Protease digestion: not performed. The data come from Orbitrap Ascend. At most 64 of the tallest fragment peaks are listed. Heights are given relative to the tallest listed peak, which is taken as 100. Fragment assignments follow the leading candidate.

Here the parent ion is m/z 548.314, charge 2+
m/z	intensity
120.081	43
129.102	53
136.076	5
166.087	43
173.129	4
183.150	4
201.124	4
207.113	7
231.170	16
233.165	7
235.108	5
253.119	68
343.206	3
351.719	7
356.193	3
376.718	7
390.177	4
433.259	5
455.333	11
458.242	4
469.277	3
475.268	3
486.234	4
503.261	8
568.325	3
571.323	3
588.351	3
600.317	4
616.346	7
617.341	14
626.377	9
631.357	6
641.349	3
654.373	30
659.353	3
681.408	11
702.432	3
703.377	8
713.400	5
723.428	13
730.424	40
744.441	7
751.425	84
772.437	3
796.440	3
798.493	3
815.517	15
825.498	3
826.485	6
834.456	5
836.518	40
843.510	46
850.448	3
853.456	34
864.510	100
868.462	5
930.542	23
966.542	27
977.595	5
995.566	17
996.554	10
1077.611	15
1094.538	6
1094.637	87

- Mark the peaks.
  y(1)+ at 166.09, y(2)+ at 253.12, y(8)+ at 868.46, y(9)+ at 996.55, b(6)+ at 617.34, b(7)+ at 730.42, b(8)+ at 843.51, b(9)+ at 930.54, y(2)-H2O+ at 235.11, y(7)-H2O+ at 703.38, y(8)-H2O+ at 850.45, b(6)-NH3+ at 600.32, b(7)-NH3+ at 713.40, b(8)-H2O+ at 825.50, b(8)-NH3+ at 826.49, a(7)+ at 702.43, a(8)+ at 815.52, internal GGQL at 356.19, internal FGGQ at 390.18, imm F at 120.08

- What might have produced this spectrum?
  VKFGGQLLSF [99%]
Probably mixed in: KLGDLFFRV, charge 2, m/z 547.82; its peaks: y(4)+ at 568.33, y(5)+ at 681.41, y(6)+ at 796.44, y(7)+ at 853.46, y(8)+ at 966.54